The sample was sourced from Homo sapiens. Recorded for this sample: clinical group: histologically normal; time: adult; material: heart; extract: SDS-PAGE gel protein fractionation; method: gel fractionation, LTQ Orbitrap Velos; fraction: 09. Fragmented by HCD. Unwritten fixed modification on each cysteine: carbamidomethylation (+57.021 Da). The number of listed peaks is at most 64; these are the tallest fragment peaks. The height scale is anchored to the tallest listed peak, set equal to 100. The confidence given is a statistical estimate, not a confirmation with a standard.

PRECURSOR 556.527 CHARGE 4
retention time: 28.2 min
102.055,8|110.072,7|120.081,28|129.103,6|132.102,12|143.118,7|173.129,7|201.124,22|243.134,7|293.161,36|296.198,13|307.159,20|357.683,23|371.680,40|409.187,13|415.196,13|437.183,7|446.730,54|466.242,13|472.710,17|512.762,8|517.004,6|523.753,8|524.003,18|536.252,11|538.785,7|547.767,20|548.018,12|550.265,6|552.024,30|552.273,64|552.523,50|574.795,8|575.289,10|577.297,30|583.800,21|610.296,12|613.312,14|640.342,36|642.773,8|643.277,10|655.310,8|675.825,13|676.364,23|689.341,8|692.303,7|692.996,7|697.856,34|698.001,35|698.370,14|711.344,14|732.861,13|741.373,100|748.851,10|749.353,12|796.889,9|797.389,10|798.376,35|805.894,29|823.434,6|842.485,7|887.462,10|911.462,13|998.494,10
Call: KHEAFESDLAAHQDRVEQI, very strong
Theoretical neutral mass: 2222.0716 Da
Share of listed intensity explained: 57%
Bonds covered: 11 of 18
Fragment ions:
- imm E, 102.055
- imm H, 110.072
- imm F, 120.081
- y_1, 132.102
- y_2-NH3, 243.134
- b_5 2+, 307.159
- b_6 2+, 371.680
- b_7 2+, 415.196
- b_4, 466.242
- b_8 2+, 472.710
- y_8 2+, 512.762
- precursor-H2O 4+, 552.024
- precursor-NH3 4+, 552.273
- precursor-NH3 4+ 13C, 552.523
- y_10-H2O 2+, 574.795
- y_10-NH3 2+, 575.289
- y_10 2+, 583.800
- y_16 3+, 610.296
- b_5, 613.312
- y_11 2+, 640.342
- b_17 3+, 655.310
- y_12-NH3 2+, 689.341
- y_12 2+, 697.856
- b_18 3+, 698.001
- y_13 2+, 741.373
- y_14-H2O 2+, 796.889
- y_14-H2O 2+ 13C, 797.389
- y_14 2+, 805.894
- y_7, 887.462